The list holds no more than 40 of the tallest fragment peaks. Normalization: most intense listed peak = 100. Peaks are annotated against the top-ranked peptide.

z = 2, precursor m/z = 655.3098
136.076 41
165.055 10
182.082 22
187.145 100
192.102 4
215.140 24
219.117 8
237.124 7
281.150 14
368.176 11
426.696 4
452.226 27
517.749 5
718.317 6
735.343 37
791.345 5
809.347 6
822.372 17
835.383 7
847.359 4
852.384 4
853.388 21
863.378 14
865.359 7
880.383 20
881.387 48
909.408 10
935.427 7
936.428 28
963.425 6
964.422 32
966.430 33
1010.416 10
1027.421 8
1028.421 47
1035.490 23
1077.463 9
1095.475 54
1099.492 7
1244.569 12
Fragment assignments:
  182.082 y_1
  452.226 y_3
  735.343 y_6
  368.176 y_6++
  822.372 y_7
  909.408 y_8
  966.430 y_9
  1095.475 y_10
  215.140 b_2
  718.317 y_6-NH3
  1077.463 y_10-H2O
  187.145 a_2
  136.076 imm. Y
Proposed sequence: TIEGSSPADNRY
Probability correct: 99%
Runners-up: none found
Modifications: none | Formula: C54H84N16O22 | Calculated monoisotopic mass: 1308.5946 Da | Intensity explained: 51% | Bonds covered: 7 of 11 | Protein match: Phosphatidylinositol-3,5-bisphosphate 3-phosphatase MTMR6 (MTMR6, Q9Y217) | Protein positions: 584-595 | Protein's organism: Homo sapiens

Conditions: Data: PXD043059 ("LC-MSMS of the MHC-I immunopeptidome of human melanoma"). The biological material was derived from Homo sapiens. No protease digestion was performed before the peptides were measured. Acquisition instrument: orbitrap.